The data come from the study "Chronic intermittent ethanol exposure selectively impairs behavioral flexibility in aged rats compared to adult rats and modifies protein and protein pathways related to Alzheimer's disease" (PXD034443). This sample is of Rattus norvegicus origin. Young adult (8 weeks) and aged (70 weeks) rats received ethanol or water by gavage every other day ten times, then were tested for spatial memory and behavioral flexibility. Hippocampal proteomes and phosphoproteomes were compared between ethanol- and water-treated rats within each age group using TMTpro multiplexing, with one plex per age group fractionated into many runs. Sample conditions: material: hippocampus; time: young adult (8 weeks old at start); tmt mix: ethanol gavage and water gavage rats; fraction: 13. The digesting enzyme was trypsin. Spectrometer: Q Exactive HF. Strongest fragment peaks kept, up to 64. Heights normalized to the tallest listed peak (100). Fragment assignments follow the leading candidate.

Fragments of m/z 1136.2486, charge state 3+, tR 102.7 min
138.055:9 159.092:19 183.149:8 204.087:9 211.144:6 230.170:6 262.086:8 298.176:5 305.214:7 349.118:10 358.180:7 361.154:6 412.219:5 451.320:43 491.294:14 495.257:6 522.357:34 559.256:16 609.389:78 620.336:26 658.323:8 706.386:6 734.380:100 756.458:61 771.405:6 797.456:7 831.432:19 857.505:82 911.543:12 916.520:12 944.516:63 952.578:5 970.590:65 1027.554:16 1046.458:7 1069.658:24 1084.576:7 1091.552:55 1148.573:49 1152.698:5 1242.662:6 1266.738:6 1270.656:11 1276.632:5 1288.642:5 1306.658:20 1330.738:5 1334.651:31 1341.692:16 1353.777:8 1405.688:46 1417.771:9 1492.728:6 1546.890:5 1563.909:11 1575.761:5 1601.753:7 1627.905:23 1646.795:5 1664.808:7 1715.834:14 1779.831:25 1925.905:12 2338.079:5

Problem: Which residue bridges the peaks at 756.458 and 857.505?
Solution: For a gap of 101.047, the match is threonine (T), with residue mass 101.048.

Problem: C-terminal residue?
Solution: K = lysine.

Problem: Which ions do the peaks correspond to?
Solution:
imm. W: 159.092
int. PL-CO: 183.149
int. PL: 211.144
int. NM(+15.99): 262.086
int. PLS: 298.176
intact tag: 305.214
int. SNM(+15.99): 349.118
int. PLM(+15.99): 358.180
int. NM(+15.99)V: 361.154
int. PLSN: 412.219
y1: 451.320
b1: 491.294
y2: 522.357
int. PLSNM(+15.99): 559.256
y3: 609.389
b2: 620.336
int. PLSNM(+15.99)V: 658.323
a3: 706.386
b3: 734.380
y4: 756.458
b4: 831.432
y5: 857.505
a5: 916.520
b5: 944.516
y6-H2O: 952.578
y6: 970.590
b6-CH4SO: 1027.554
y7: 1069.658
b7-CH4SO: 1084.576
b6: 1091.552
b7: 1148.573
y8-CH4SO: 1152.698
y9-CH4SO: 1266.738
b8-CH4SO: 1270.656
a8: 1306.658
y9: 1330.738
b8: 1334.651
b9-CH4SO: 1341.692
y10-CH4SO: 1353.777
b9: 1405.688
y10: 1417.771
b10: 1492.728
y12-CH4SO: 1563.909
b11-H2O: 1575.761
y12: 1627.905
b12-H2O: 1646.795
b12: 1664.808
b13-CH4SO: 1715.834
b13: 1779.831
b18: 2338.079

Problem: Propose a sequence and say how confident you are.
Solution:
  (+304.21)-WENPLM(+15.99)GWASTADPLSNM(+15.99)VLTFSAK(+304.21) - 99%